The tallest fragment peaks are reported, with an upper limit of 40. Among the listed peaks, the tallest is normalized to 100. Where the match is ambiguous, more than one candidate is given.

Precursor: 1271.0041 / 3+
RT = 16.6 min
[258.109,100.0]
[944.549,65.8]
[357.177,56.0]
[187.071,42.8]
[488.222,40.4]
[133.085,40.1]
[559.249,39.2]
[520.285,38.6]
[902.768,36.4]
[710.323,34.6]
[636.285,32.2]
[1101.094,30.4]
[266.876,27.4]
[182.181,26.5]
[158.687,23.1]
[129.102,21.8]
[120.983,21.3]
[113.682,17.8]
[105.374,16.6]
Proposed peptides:
* DAAVMAFGC(+57.02)ILEGPEPSQLKPLVIQAMPTLIELMK (60%)
Annotated peaks:
mz,ion
129.102,y1-H2O
187.071,b2
258.109,b3
357.177,b4
488.222,b5
520.285,y4
559.249,b6
944.549,y8

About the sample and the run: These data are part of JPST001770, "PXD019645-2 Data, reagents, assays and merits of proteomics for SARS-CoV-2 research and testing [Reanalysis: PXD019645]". Proteins were subjected to digestion with trypsin. MS used: Orbitrap Fusion Lumos.